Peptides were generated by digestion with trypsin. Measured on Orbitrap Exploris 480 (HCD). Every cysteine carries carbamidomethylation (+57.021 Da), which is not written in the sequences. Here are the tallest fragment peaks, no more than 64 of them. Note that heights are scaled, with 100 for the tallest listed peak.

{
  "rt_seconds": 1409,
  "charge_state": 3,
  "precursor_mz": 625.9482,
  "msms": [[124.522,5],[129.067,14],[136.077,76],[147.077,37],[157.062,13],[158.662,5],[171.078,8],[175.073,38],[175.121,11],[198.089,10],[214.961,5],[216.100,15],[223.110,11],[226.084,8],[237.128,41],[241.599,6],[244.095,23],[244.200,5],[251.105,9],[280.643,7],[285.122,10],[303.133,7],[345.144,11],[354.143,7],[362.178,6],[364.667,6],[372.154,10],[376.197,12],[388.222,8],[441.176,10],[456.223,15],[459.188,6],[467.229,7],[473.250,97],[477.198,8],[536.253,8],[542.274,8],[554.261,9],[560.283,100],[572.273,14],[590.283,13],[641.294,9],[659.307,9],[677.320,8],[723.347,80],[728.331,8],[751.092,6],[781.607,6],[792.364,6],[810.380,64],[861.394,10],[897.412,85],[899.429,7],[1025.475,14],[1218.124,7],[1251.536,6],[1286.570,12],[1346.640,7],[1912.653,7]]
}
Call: SSSTGGLSSSQSSYSPSNR
Est. probability: 99%
Monoisotopic mass: 1874.8242 Da; Error: -0.8 ppm; Matched intensity: 82%; Cleavage: one end was not made by the enzyme
Fragment assignments: 136.077 immonium Y, 147.077 a2, 157.062 b2-H2O, 175.073 b2, 175.121 y1, 198.089 internal SQ-H2O, 216.100 internal SQ, 223.110 internal SY-CO, 237.128 y4 2+, 244.095 b3-H2O, 251.105 internal SY, 280.643 y5 2+, 285.122 internal SSQ-H2O, 303.133 internal SSQ, 345.144 b4-H2O, 362.178 y6 2+, 376.197 y3, 456.223 y4-NH3, 459.188 b6-H2O, 473.250 y4, 477.198 b6, 542.274 y5-H2O, 560.283 y5, 572.273 b7-H2O, 590.283 b7, 659.307 b8-H2O, 677.320 b8, 723.347 y6, 792.364 y7-H2O, 810.380 y7, 897.412 y8, 1025.475 y9, 1286.570 y12